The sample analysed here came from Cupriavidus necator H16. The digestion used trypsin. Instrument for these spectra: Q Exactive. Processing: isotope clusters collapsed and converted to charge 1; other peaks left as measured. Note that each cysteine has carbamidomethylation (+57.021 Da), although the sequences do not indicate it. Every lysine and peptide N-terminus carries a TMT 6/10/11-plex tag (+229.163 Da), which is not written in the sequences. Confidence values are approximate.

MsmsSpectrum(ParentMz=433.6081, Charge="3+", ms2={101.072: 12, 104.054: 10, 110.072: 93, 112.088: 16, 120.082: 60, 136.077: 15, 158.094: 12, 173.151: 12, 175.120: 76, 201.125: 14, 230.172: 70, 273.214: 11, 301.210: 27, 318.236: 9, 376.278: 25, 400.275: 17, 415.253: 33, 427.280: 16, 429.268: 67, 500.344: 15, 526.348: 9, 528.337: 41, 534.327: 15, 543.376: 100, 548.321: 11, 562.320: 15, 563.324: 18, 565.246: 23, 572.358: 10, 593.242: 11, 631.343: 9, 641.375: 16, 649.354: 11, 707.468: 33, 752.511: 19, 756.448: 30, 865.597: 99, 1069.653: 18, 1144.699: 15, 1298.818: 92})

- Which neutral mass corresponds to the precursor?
  That works out to 1297.802 Da: (m/z − 1.00728) × 3.

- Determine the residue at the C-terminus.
  Arginine, i.e. R.

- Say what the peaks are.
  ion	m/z
y1 +R	175.120
y4 +VLR	543.376
b1 +A	301.210
b2 +Q	429.268
b3 +V	528.337
b5 +ID	756.448
y1-NH3	158.094
y3-NH3	427.280
y4-NH3	526.348
y5-NH3	641.375
a1	273.214
a3	500.344
precursor	1298.818
imm(Q)	101.072
imm(R-NH3)	112.088
whole tag	230.172

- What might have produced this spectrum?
  AQVIDVLRR
Conf.: confident

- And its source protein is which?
  Lipoprotein (E6A55_01320, A0AAE5ZA10), residues 237 to 245; number of other genes with the same peptide: 1.

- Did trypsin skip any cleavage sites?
  Missed cleavages: 1; C-terminal to R8.

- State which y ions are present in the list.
  y1 and y4.

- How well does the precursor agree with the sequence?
  The error is -0.6 ppm relative to the theoretical m/z of 433.6084.